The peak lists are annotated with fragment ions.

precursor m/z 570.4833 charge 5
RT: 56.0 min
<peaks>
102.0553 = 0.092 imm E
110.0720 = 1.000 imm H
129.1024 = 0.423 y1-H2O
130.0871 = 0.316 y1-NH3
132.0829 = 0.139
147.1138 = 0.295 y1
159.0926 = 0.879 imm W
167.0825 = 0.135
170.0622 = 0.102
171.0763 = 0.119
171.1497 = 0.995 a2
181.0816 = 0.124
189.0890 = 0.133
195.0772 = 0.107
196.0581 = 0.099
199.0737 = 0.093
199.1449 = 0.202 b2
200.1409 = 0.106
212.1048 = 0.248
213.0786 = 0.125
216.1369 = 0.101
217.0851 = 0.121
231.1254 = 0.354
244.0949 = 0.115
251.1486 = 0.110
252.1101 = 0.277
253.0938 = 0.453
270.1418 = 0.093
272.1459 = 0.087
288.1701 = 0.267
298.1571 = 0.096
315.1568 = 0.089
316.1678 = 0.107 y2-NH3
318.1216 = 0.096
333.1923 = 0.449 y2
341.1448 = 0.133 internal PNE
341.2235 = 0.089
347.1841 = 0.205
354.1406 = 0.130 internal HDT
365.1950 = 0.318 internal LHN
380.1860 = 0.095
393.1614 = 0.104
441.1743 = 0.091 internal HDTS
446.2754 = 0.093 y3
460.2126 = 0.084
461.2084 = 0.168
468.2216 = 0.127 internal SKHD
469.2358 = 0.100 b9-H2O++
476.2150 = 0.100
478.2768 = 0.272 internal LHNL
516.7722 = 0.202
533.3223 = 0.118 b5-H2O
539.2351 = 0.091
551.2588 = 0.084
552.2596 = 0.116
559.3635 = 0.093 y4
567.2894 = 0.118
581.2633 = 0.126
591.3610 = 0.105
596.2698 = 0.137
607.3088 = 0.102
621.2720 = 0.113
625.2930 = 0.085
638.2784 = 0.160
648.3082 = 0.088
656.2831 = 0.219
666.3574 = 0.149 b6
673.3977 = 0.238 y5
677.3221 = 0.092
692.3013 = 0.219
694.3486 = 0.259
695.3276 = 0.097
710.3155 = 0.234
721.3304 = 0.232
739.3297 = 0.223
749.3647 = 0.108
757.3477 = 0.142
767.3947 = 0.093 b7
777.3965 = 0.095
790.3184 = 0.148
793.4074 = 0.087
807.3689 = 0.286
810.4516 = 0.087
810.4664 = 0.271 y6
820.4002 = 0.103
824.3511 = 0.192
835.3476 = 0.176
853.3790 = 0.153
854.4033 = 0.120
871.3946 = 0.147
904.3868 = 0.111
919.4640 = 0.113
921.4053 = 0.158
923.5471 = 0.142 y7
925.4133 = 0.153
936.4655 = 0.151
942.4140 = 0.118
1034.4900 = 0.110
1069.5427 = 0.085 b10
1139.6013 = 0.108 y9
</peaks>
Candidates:
#1 VVSKHDTSTNANDPNESELHNLLWK (99%)
Molecular formula: C122H190N36O43
Precursor mass error: +0.5 ppm
Intensity explained: 41%
Protein's organism: Corynebacterium glutamicum
Stretches of unproven order: S3-D6, S8-N10, A11-E16, S17-E18

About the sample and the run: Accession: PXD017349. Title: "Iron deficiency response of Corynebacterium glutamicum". Sample species: Corynebacterium glutamicum ATCC 13032. Recorded for this sample: strain: ATCC 13032; genotype: wild type; material: cells; medium: glucose minimal medium; time: late exponential phase; treatment: regular iron; dose: 36 µM iron. Protease for the digest: trypsin. Spectrometer: TripleTOF 6600.